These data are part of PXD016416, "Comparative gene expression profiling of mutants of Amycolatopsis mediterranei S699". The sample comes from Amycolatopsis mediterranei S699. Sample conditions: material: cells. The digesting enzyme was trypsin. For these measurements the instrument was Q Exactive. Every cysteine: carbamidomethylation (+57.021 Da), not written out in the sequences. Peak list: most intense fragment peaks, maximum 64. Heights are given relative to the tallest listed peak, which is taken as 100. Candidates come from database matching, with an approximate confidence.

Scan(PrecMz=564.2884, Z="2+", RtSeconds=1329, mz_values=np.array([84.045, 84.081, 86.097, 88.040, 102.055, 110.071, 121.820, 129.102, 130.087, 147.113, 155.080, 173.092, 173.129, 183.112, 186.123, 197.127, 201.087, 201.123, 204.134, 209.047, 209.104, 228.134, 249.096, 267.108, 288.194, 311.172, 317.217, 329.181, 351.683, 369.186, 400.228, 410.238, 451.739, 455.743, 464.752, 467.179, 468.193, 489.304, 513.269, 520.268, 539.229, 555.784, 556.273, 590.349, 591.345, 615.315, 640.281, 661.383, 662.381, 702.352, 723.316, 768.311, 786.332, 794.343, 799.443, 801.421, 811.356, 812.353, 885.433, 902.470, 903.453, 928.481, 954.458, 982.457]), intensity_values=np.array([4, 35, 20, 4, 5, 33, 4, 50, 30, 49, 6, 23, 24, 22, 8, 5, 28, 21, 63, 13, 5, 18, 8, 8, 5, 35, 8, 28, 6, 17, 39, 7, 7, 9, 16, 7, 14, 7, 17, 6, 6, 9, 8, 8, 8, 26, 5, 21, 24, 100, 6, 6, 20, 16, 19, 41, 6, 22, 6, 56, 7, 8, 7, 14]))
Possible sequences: {"AEEHATTALGK": "very high"}
Modified residues: none
Chemical formula: C47H78N14O18
Calculated monoisotopic mass: 1126.5619 Da
Mass error: +0.4 ppm
Share of listed intensity explained: 34%
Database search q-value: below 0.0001
Source protein: 3-hydroxybutyryl-CoA dehydrogenase (RAM_46290, A0A9R0P7E9)
Protein positions: 155-165
Species: Amycolatopsis mediterranei
Observed mass: 1126.562 Da
Fragment matches:
204.134 y2
129.102 y1-H2O
147.113 y1
84.081 imm K-NH3
110.071 imm H
130.087 y1-NH3
201.087 b2
173.092 a2
661.383 y7
86.097 imm L/I
186.123 y2-H2O
590.349 y6
317.217 y3
489.304 y5
811.356 b8
102.055 imm E
84.045 imm E-H2O